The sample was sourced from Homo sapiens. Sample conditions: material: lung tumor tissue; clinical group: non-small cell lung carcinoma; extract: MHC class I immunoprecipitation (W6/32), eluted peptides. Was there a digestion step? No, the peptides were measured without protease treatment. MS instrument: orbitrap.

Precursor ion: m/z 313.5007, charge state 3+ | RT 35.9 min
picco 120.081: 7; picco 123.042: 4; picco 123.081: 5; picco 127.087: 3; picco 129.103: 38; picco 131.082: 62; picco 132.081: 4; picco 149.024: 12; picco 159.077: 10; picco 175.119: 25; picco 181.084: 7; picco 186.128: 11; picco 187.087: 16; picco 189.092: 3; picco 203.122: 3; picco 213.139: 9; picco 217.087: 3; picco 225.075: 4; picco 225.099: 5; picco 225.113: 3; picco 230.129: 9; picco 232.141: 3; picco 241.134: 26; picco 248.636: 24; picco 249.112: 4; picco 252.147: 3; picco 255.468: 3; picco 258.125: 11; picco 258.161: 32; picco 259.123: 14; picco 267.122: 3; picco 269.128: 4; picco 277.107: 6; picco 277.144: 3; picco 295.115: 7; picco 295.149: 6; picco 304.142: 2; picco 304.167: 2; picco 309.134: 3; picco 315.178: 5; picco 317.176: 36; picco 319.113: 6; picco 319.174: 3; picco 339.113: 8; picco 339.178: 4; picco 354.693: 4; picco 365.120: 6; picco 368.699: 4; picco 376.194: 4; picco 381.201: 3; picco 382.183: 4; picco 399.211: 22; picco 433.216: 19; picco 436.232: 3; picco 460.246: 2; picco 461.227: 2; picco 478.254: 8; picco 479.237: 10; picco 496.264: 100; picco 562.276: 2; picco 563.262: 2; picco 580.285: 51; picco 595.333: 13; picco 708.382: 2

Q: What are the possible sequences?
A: {"MVKFGGSGR": 0.99}

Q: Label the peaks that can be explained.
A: 120.081 -> imm F; 175.119 -> y1+; 203.122 -> a2+; 232.141 -> y2+; 319.174 -> y3+; 354.693 -> y7++; 376.194 -> y4+; 433.216 -> y5+; 562.276 -> y6-H2O+; 563.262 -> y6-NH3+; 580.285 -> y6+; 708.382 -> y7+

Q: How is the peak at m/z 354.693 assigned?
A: That peak, m/z 354.693, is y7++: the last 7 residues (KFGGSGR), charge 2+.